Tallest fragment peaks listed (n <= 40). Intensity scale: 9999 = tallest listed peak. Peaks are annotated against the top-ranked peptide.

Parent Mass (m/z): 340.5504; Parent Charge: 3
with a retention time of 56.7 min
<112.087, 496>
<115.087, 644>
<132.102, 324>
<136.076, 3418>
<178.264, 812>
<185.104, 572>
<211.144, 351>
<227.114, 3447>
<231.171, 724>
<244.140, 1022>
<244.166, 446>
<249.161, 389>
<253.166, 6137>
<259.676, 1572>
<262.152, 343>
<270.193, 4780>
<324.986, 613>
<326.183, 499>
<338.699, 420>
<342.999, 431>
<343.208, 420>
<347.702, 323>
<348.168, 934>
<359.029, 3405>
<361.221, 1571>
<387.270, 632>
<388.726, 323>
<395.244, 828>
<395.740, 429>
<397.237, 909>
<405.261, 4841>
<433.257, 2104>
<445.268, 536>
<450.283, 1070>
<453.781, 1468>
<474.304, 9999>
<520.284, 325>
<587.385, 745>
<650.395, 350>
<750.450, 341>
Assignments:
ion	m/z
y4+	474.304
b2-NH3+	253.166
a3+	405.261
b2+	270.193
imm. Y	136.076
b3+	433.257
y7++	453.781
int SR	244.140
b6++	395.244
y5+	587.385
y2+	231.171
y3+	387.270
y7-NH3++	445.268
imm. R-NH3	112.087
int SRV	343.208
y6+	750.450
y1+	132.102
Potential peptides:
* IRYISRVL 0.99
Elemental formula: C47H82N14O11
Theoretical neutral mass: 1018.6287 Da
Mass error: +0.6 ppm
Share of listed intensity explained: 66%
From protein: Choline transporter-like protein 1 (SLC44A1, Q8WWI5)
Protein's organism: Homo sapiens
Order not fixed by the main ion series: none

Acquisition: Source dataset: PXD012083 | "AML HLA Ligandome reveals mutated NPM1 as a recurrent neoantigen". Sample: Homo sapiens. Recorded for this sample: clinical group: acute myeloid leukemia; extract: HLA-bound peptides (immunoprecipitation). Note that the peptides were measured with no protease digestion. Precursor fragmentation: HCD.